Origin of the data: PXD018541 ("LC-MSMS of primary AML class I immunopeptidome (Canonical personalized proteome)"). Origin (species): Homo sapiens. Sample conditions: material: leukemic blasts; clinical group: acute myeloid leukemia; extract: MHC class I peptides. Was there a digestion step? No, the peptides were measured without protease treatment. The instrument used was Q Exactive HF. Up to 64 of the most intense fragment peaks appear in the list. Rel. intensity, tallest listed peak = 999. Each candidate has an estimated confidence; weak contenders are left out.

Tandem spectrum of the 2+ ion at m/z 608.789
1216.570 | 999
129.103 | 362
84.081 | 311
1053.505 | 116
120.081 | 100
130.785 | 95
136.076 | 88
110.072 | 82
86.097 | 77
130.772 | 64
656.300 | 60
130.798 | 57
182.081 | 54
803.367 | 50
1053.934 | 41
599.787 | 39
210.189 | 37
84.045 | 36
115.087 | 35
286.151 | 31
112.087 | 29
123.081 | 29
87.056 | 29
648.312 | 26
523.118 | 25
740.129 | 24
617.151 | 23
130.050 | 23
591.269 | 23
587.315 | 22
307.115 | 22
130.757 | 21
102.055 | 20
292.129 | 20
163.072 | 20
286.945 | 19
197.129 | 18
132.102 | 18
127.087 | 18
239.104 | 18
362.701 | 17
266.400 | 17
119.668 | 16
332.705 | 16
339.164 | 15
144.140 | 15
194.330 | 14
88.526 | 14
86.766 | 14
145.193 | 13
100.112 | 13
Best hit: [Acetyl]-SRQFSSRSGY (0.99)
Molecular formula: C51H77N17O18 | Theoretical neutral mass: 1215.5632 Da | Backbone bonds with an ion: 7 of 9 | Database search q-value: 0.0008 | Protein match: Keratin, type II cytoskeletal 1 (KRT1, P04264) | Position in protein: 2-11 | Residues whose order the peaks leave open: S6-S8
Peak identities: 1216.570 -> prec | 120.081 -> Imm-F | 136.076 -> Imm-Y | 656.300 -> y6 | 182.081 -> y1 | 803.367 -> y7 | 599.787 -> prec-H2O++ | 84.045 -> Imm-Q-NH3 | 286.151 -> b2 | 112.087 -> Imm-R-NH3 | 648.312 -> b5 | 130.050 -> b1 | 102.055 -> a1 | 239.104 -> y2